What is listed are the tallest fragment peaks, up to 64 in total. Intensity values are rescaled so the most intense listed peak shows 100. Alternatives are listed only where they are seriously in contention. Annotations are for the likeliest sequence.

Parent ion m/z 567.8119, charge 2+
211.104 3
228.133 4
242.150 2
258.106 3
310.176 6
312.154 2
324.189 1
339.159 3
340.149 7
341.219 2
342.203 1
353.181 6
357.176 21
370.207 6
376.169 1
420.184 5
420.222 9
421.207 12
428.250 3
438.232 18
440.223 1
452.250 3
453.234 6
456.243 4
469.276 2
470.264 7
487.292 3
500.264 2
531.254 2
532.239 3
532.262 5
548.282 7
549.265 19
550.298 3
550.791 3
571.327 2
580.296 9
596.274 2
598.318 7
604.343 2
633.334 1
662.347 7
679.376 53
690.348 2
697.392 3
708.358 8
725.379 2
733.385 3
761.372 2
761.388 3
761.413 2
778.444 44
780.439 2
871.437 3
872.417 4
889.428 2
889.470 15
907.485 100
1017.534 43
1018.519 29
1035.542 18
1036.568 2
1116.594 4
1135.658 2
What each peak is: 310.176 y2 | 438.232 y3 | 679.376 y5 | 778.444 y6 | 907.485 y7 | 1035.542 y8 | 228.133 b2 | 357.176 b3 | 456.243 b4 | 697.392 b6 | 420.222 y3-H2O | 421.207 y3-NH3 | 548.282 y4-H2O | 549.265 y4-NH3 | 662.347 y5-NH3 | 761.413 y6-NH3 | 889.470 y7-H2O | 1017.534 y8-H2O | 1018.519 y8-NH3 | 211.104 b2-NH3 | 340.149 b3-NH3 | 428.250 a4 | 242.150 internal LQ | 258.106 internal QE | 324.189 internal EVL-H2O | 341.219 internal VLQ | 342.203 internal EVL | 370.207 internal LQQ | 420.184 internal QQY | 469.276 internal VLQQ
Rank 1: VQEVLQQYK, probability 99%
Modifications: none; Theoretical neutral mass: 1133.6081 Da; Error: +1.0 ppm; Backbone bonds with an ion: 6 of 8; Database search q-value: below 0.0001; Protein: ATP synthase subunit beta (atpD, Q9A2V9); Precursor neutral mass: 1133.609 Da

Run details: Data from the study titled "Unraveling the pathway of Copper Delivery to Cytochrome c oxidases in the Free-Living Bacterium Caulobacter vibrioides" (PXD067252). The sample was obtained from Caulobacter vibrioides NA1000. Experimental condition: strain: NA1000; material: whole cells. Enzyme: trypsin. The spectra were recorded on timsTOF Pro.